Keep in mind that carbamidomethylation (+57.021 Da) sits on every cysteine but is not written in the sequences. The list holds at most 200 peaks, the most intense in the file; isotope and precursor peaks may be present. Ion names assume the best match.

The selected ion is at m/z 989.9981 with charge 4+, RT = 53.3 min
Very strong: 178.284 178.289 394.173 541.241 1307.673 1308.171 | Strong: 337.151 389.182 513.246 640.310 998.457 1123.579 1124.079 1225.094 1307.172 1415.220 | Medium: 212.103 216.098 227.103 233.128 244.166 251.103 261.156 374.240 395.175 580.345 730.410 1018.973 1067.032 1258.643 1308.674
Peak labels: y(2) +NK 261.156; y(3) +I 374.240; y(4)^2 +L 244.166; y(6) +NE 730.410; y(19)^2 1067.032; y(20)^2 +L 1123.579; y(23)^2 +NGV 1258.643; y(24)^2 +P 1307.172; b(2) +EP 227.103; b(3)-H2O 337.151; b(4)-H2O 394.173; b(5)-H2O 541.241; b(6)-H2O 640.310; b(10)-H2O 998.457; internal PN 212.103; internal NT 216.098; internal PNGVLV 580.345; b(4)-H2O+i 395.175; y(20)^2+i 1124.079; y(24)^2+i 1307.673; y(24)^2+2i 1308.171; y(24)^2+3i 1308.674
Best hit: EPQGFVADATINTPNGVLVASGKHEDMYTAINELINK - highly likely, 90%
PTMs: none
Formula: C173H274N46O58S
Calculated monoisotopic mass: 3955.9626 Da
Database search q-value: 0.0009
Precursor neutral mass: 3955.963 Da

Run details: Taxon: Escherichia coli. The sample: run type: fraction series; strain: K12; material: affinity pull-down eluate from cell lysate; genotype: SPA-tagged yacL; treatment: anti-FLAG pull-down, bait YacL; extract: sulfo-SDA crosslinked tryptic peptides, peptide size exclusion fraction; fraction: SEC fraction 05. Proteins were subjected to digestion with trypsin. The mass spectrometer used for acquisition was Orbitrap Fusion Lumos.